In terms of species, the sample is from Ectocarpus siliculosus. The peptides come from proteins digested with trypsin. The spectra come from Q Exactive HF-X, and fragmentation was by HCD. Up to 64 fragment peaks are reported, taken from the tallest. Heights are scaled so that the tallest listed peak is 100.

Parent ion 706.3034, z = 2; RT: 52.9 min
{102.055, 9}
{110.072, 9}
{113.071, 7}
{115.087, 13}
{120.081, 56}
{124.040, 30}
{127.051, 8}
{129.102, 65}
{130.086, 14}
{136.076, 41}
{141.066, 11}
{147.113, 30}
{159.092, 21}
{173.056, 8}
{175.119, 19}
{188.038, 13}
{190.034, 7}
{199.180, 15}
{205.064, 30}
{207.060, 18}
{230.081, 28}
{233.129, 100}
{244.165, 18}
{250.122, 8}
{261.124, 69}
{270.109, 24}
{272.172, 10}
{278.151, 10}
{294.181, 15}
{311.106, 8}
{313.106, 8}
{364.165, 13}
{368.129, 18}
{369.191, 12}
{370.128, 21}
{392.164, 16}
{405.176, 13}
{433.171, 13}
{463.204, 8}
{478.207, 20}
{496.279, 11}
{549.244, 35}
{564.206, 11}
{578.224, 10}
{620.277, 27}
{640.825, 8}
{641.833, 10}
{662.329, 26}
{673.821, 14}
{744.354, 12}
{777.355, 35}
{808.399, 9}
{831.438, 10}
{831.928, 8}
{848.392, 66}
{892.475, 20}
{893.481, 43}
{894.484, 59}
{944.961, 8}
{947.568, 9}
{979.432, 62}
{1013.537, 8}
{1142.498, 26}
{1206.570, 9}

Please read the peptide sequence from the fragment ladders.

Precursor m/z 706.3034, charge 2+, neutral mass 1410.592 Da.

y series (read from the C-terminus; start 19.018, water plus a proton):
y1 147.113: +128.095 = K
y2 250.122: +103.009 = C
y3 364.165: +114.043 = N
y4 478.207: +114.042 = N
y5 549.244: +71.037 = A
y6 662.329: +113.085 = L/I
y7 777.355: +115.026 = D
y8 848.392: +71.037 = A
y9 979.432: +131.040 = M
y10 1142.498: +163.066 = Y
Subtract the last y ion from the whole peptide (MH+): 269.10 = unidentified residues

b ladder, read from the N-terminal end, beginning with a proton (1.007):
b2 173.056: +172.049 = a gap (could be D + G, in either order)
b3 270.109: +97.053 = P
b4 433.171: +163.062 = Y
b5 564.206: +131.035 = M

The steps fix [172.049]PYMADLANNCK, where a mass stands for residues that they leave open. Any L could be I.

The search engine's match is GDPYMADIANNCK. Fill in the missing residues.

Gap 172.049 -> GD (172.048)
Total: 1410.591 Da calculated, 1410.592 Da from the precursor.

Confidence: 99%
Assignments: y(1) = 147.113, y(2) = 250.122, y(3) = 364.165, y(4) = 478.207, y(5) = 549.244, y(6) = 662.329, y(7) = 777.355, y(8) = 848.392, y(9) = 979.432, y(10) = 1142.498, y(11)^2 = 620.277, b(2) = 173.056, b(3) = 270.109, b(4) = 433.171, b(5) = 564.206, y(1)-18 = 129.102, y(1)-17 = 130.086, a(4) = 405.176, internal-PYM = 392.164, internal-PYMA = 463.204, internal-PYMAD = 578.224, imm(Y) = 136.076